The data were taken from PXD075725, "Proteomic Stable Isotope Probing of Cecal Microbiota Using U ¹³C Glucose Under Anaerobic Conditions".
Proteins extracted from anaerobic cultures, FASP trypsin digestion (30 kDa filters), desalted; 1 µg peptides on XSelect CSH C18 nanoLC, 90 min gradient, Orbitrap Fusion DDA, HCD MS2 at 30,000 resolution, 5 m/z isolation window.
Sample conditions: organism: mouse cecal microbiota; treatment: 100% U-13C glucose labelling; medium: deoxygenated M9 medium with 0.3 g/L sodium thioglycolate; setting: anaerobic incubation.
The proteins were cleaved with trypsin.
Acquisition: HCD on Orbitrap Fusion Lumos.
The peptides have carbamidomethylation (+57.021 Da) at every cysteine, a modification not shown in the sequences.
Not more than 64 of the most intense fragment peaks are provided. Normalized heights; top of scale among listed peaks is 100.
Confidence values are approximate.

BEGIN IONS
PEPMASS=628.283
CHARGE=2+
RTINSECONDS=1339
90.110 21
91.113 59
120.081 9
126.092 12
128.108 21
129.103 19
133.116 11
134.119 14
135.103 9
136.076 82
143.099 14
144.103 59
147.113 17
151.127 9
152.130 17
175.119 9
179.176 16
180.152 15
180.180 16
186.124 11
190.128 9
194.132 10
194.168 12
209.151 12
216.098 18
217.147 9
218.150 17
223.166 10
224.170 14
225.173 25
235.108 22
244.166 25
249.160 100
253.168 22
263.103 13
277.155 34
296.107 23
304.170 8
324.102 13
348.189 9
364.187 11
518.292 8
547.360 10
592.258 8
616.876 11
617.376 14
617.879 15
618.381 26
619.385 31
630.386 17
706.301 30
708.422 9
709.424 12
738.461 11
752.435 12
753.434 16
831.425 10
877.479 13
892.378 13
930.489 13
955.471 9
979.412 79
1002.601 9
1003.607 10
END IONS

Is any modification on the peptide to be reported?
Nope.

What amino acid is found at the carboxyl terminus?
The residue is lysine (K).

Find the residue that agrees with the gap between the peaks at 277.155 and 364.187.
The spacing of 87.032 matches serine (S), whose residue mass is 87.032.

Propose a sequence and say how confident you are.
#1 LYSWNDENSK [99%]

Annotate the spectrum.
y1-H2O 129.103 | imm(Y) 136.076 | y1 147.113 | a2 249.160 | b2 277.155 | y3 348.189 | b3 364.187 | y5 592.258 | y6 706.301 | y7 892.378 | y8 979.412